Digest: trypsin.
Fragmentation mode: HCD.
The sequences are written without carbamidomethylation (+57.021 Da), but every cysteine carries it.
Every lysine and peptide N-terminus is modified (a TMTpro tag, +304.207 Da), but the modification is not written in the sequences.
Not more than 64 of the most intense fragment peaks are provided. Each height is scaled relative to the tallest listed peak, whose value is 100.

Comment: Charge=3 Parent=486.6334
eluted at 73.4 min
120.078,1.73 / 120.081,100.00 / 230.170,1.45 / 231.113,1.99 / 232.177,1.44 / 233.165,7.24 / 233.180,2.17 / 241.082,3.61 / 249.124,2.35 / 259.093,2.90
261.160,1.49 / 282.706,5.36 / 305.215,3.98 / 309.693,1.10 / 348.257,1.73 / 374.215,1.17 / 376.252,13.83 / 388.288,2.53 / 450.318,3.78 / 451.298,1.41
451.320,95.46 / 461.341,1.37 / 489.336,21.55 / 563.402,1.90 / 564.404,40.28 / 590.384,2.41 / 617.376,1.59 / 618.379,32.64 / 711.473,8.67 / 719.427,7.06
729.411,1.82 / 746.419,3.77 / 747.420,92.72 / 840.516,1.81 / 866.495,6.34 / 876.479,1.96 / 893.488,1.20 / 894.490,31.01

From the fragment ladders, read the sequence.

Precursor m/z 486.6334, charge 3+, neutral mass 1456.878 Da.

Stepping through the y ions from the C-terminus, beginning from water plus a proton (19.018):
y1 451.320: +432.302 = K(+304.21)
y2 564.404: +113.084 = L/I
y3 711.473: +147.069 = F
y4 840.516: +129.043 = E
How far from the last y ion to MH+? 617.37 = a gap, not read here

From the N-terminus, the b series, with one proton (1.007) as its origin:
b2 489.336: +488.329 = a gap, perhaps A + L/I, after taking off the terminal +304.21
b3 618.379: +129.043 = E
b4 747.420: +129.041 = E
b5 894.490: +147.070 = F
Gap from the last b ion to MH+ - H2O: 545.39 = a gap, perhaps K(+304.21) + L/I

Combined: (488.329 Da)EEFLK. These steps give only the mass of each gap. Mass does not tell L from I, so L stands for either.

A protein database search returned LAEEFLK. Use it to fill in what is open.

488.329 = [TMTpro]-LA (calculated 488.328)
The whole peptide comes to 1456.879 Da, against 1456.878 measured.

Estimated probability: 0.90
Peak labels: 451.320 y_1 | 564.404 y_2 | 282.706 y_2^2 | 711.473 y_3 | 840.516 y_4 | 489.336 b_2 | 618.379 b_3 | 747.420 b_4 | 894.490 b_5 | 729.411 b_4-H2O | 876.479 b_5-H2O | 461.341 a_2 | 590.384 a_3 | 719.427 a_4 | 866.495 a_5 | 233.165 int(FL-CO) | 241.082 int(EE-H2O) | 259.093 int(EE) | 261.160 int(FL) | 120.081 imm. F | 305.215 whole tag